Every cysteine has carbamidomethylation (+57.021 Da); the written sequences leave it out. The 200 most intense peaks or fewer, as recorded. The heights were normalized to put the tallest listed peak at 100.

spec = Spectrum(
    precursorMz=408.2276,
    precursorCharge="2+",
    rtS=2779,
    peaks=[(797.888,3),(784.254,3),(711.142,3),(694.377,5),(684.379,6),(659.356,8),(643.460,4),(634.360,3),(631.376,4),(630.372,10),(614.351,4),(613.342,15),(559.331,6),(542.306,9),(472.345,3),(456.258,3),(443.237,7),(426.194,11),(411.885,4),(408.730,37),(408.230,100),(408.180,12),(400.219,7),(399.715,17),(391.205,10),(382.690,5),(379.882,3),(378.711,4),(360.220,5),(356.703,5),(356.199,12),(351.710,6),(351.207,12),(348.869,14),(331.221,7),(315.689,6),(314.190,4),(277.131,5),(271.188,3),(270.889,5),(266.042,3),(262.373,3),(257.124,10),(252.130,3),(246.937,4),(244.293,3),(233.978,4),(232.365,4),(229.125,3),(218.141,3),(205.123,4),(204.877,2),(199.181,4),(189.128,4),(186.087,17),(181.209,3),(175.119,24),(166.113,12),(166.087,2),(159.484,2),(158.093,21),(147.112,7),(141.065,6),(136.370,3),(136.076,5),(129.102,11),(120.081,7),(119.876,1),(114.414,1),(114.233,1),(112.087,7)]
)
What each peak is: 175.12: y1; 331.22: y2; 559.33: y4; 630.37: y5; 315.69: y5 2+; 351.21: y6 2+; 186.09: b2; 257.12: b3; 356.20: b4; 314.19: y2-NH3; 443.24: y3-NH3; 542.31: y4-NH3; 613.34: y5-NH3; 684.38: y6-NH3; 158.09: a2; 399.72: p-NH3 2+; 408.23: p 2+; 456.26: int. AVER; 112.09: Imm-R-NH3; 351.71: y6 2+ isotope; 400.22: p-NH3 2+ isotope; 408.73: p 2+ isotope; 614.35: y5-NH3 isotope; 631.38: y5 isotope
Best hit: NAAVERR, 99%
Elemental formula: C32H58N14O11
Monoisotopic mass: 814.4409 Da
Precursor mass error: -0.4 ppm
Intensity explained: 61%
Bonds covered: 6 of 6
Residues whose order the peaks leave open: none

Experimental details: The fragmentation method was HCD. The peptides are synthetic standards.